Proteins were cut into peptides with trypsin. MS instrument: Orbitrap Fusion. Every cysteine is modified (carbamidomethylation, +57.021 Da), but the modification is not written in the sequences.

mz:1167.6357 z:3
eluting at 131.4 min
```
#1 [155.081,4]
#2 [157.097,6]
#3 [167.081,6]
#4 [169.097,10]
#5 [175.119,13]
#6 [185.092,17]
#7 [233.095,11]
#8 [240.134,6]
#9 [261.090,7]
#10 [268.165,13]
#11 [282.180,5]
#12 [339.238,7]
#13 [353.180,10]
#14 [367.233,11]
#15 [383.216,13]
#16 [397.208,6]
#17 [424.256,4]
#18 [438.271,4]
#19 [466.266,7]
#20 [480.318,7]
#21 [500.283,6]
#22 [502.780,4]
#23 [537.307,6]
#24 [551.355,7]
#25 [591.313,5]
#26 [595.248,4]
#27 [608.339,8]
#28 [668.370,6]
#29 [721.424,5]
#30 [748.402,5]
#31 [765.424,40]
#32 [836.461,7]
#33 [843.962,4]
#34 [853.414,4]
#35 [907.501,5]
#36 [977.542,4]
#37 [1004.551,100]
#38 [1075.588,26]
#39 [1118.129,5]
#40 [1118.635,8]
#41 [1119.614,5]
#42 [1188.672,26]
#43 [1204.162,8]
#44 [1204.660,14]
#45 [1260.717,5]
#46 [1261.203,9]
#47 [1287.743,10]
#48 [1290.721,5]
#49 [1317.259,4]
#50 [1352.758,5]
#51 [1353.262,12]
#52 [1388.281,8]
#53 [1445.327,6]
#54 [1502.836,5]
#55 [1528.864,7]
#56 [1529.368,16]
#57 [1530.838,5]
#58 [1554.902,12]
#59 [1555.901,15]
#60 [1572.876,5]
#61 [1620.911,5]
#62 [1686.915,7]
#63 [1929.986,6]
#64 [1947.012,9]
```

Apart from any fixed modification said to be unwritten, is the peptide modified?
No, none.

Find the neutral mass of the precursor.
3499.885 Da, which is the difference m/z − 1.00728 multiplied by 3.

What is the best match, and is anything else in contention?
EMPSPALAALLGDRQPLGEPGLVLAPAAPPAPLDR
Certainty: confident, 99%

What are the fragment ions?
1004.551 y10+, 765.424 y7+, 1188.672 y12+, 1075.588 y11+, 185.092 internal PS, 1529.368 y31++ isotope, 1555.901 y16+ isotope, 1204.660 b24-H2O++, 175.119 y1+, 383.216 y7++, 268.165 internal PLG, 1554.902 y16+, 1353.262 y27++ isotope, 367.233 internal PGLV, 233.095 a2+, 353.180 internal PSPA, 1287.743 y13+, 169.097 internal PA, 1947.012 b19+, 1204.162 y24++, 1118.635 y22++ isotope, 1388.281 y28++, 836.461 y8+, 551.355 internal PGLVLA, 1528.864 y31++, 466.266 internal PSPAL, 261.090 b2+, 480.318 internal PGLVL, 167.081 internal PS-H2O, 240.134 internal APA, 157.097 internal PS-CO, 500.283 y4+, 668.370 y6+, 1929.986 b19-NH3+, 537.307 internal PSPALA, 397.208 internal PLGE, 1352.758 y27++, 1620.911 y33++, 1118.129 y22++, 591.313 internal PPAPLD, 907.501 y9+, 282.180 internal PAL, 748.402 y7-NH3+, 155.081 internal PG, 595.248 b6-H2O+, 502.780 y10++, 424.256 internal PALAA

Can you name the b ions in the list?
b2 and b19.